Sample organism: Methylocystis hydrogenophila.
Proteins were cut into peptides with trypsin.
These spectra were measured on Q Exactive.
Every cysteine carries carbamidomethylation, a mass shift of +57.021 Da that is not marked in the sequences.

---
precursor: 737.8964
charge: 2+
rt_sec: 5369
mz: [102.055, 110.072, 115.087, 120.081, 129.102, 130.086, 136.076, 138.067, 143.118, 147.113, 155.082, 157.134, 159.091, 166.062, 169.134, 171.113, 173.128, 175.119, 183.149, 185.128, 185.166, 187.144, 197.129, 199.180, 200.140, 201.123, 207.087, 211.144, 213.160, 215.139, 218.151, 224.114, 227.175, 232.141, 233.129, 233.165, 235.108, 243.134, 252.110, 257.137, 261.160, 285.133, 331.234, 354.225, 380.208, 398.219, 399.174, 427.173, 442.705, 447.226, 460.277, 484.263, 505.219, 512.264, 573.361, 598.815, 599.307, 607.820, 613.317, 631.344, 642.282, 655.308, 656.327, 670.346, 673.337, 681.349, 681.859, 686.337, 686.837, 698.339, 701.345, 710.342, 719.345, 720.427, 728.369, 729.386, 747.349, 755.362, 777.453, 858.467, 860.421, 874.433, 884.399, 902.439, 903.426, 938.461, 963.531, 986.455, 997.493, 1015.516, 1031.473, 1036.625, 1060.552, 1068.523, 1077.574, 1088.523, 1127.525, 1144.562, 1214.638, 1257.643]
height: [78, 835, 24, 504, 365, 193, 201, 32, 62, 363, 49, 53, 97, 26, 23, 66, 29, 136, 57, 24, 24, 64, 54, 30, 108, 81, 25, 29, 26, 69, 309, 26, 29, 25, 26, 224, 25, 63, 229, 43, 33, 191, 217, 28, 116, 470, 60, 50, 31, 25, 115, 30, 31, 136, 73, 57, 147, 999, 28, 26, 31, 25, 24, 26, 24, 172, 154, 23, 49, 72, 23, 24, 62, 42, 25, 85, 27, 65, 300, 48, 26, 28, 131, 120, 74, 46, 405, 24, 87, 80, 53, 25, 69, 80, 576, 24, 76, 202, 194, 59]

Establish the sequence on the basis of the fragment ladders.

Since the precursor at m/z 737.8964 has charge 2+, its neutral mass is 1473.778 Da.

For the y series, read from the C-terminus and start from water plus a proton (19.018):
y1 147.113: +128.095 = K
y2 218.151: +71.038 = A
y3 331.234: +113.083 = L/I
y4 460.277: +129.043 = E
y5 573.361: +113.084 = L/I
y6 720.427: +147.066 = F
y7 777.453: +57.026 = G
y8 963.531: +186.078 = W
y9 1077.574: +114.043 = N
y10 1214.638: +137.064 = H
What is left from the last y ion to MH+: 260.15 = a gap that could be F + L/I

In the b series, reading runs from the N-terminus and begins at a proton (1.007):
b2 261.160: +260.153 = a gap that could be F + L/I
b3 398.219: +137.059 = H
b4 512.264: +114.045 = N
b5 698.339: +186.075 = W
b6 755.362: +57.023 = G
b7 902.439: +147.077 = F
b8 1015.516: +113.077 = L/I
b9 1144.562: +129.046 = E
b10 1257.643: +113.081 = L/I
Subtracting water and the last b ion from MH+: 199.13 = a gap that could be A + K

Putting the steps together: [gap 260.153]HNWGFLELAK. This is not a full sequence. Leu and Ile weigh the same, so both are written L.

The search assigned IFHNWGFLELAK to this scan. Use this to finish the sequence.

The gap of 260.153 is IF, calculated 260.152.
Total: 1473.777 Da calculated, 1473.778 Da from the precursor.

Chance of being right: 0.99
Peak identities: 102.06 -> imm E, 110.07 -> imm H, 120.08 -> imm F, 129.10 -> y1-H2O, 130.09 -> y1-NH3, 147.11 -> y1, 157.13 -> internal LA-CO, 159.09 -> imm W, 185.13 -> internal LA, 200.14 -> y2-H2O, 201.12 -> y2-NH3, 215.14 -> internal LE-CO, 218.15 -> y2, 224.11 -> internal HN-CO, 233.17 -> a2, 243.13 -> internal LE, 252.11 -> internal HN, 257.14 -> internal FH-CO, 261.16 -> b2, 285.13 -> internal FH, 331.23 -> y3, 380.21 -> b3-H2O, 398.22 -> b3, 447.23 -> internal GFLE, 460.28 -> y4, 505.22 -> internal NWGF, 512.26 -> b4, 573.36 -> y5, 598.82 -> y10-H2O++, 599.31 -> y10-NH3++, 607.82 -> y10++, 656.33 -> b11-NH3++, 670.35 -> a5, 681.35 -> y11++, 698.34 -> b5, 720.43 -> y6, 729.39 -> prec-NH3++, 755.36 -> b6, 777.45 -> y7, 874.43 -> a7, 902.44 -> b7, 963.53 -> y8, 1015.52 -> b8, 1060.55 -> y9-NH3, 1077.57 -> y9, 1127.53 -> b9-NH3, 1144.56 -> b9, 1214.64 -> y10, 1257.64 -> b10